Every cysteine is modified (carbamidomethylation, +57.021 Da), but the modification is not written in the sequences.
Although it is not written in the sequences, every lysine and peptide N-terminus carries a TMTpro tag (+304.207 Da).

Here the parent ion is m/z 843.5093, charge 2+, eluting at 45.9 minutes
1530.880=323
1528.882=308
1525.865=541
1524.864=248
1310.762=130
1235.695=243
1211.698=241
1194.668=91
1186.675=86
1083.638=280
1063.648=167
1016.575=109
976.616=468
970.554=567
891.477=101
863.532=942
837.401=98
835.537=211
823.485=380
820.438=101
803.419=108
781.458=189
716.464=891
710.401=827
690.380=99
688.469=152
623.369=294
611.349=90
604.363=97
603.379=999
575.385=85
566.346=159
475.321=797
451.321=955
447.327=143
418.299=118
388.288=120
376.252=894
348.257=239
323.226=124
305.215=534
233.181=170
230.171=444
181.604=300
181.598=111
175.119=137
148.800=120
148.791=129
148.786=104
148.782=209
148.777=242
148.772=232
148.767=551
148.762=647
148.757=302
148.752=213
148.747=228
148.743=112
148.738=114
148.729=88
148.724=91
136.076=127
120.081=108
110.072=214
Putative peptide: AVQLFISGDK
Conf.: firm
Other possibilities: none found
Mods: only the fixed ones; Chemical formula: C65[13C]14H130N14[15N]4O21; Matched intensity: 58%; Bond coverage: 9 of 9; Source protein: Eukaryotic peptide chain release factor subunit 1 (Etf1, Q8BWY3); Protein's organism: Mus musculus; Cleavage: one end was not made by the enzyme; Residues whose order the peaks leave open: none
Matched peaks: y1+ +K 451.321, y2+ +D 566.346, y3+ +G 623.369, y4+ +S 710.401, y5+ +I 823.485, y6+ +F 970.554, y7+ +L 1083.638, y8+ +Q 1211.698, y9+ +V 1310.762, b1+ +A 376.252, b2+ +V 475.321, b3+ +Q 603.379, b4+ +L 716.464, b5+ +F 863.532, b6+ +I 976.616, b7+ +S 1063.648, b9+ +GD 1235.695, y8-NH3+ 1194.668, a1+ 348.257, a2+ 447.327, a3+ 575.385, a4+ 688.469, a5+ 835.537, Imm-F 120.081, tag ion 305.215

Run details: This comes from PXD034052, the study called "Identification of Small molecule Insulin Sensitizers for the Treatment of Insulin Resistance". The sample under study is from Mus musculus. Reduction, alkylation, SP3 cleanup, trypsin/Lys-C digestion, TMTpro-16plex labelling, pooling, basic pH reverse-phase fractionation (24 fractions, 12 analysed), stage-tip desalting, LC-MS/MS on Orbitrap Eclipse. The enzyme used for digestion was trypsin. Peptides were fragmented with HCD and the spectra were recorded on Orbitrap Eclipse.